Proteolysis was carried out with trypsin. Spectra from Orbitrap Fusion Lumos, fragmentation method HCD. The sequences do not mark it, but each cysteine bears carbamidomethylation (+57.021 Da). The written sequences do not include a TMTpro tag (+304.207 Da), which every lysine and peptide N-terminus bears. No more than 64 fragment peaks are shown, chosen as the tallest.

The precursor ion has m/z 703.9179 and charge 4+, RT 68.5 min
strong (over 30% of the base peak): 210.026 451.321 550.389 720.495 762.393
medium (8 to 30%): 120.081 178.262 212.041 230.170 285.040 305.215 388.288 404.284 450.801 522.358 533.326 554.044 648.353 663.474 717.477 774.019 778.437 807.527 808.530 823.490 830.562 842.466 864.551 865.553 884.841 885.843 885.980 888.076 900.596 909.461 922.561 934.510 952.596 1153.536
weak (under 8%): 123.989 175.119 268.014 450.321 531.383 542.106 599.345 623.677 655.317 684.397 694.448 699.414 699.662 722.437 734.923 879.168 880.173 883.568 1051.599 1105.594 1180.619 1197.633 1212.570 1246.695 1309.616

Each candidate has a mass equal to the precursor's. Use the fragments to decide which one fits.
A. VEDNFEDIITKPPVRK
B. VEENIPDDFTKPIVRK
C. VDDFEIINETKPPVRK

Pick A, VEDNFEDIITKPPVRK. Totals of matched b and y ions: 16 for A, 4 for B and 5 for C.

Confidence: firm
Assigned peaks:
451.321: y(1)
762.393: b(4)
774.019: y(8)(2+)
717.477: y(7)(2+)
120.081: imm(F)
1153.536: b(7)
648.353: b(3)
900.596: y(5)
888.076: y(10)(2+)
554.044: y(9)(3+)
305.215: intact tag
404.284: b(1)
830.562: y(9)(2+)
450.801: y(5)(2+)
533.326: b(2)
952.596: y(11)(2+)
909.461: b(5)
883.568: y(5)-NH3
699.662: parent-NH3(4+)
722.437: y(13)(3+)
699.414: parent-H2O(4+)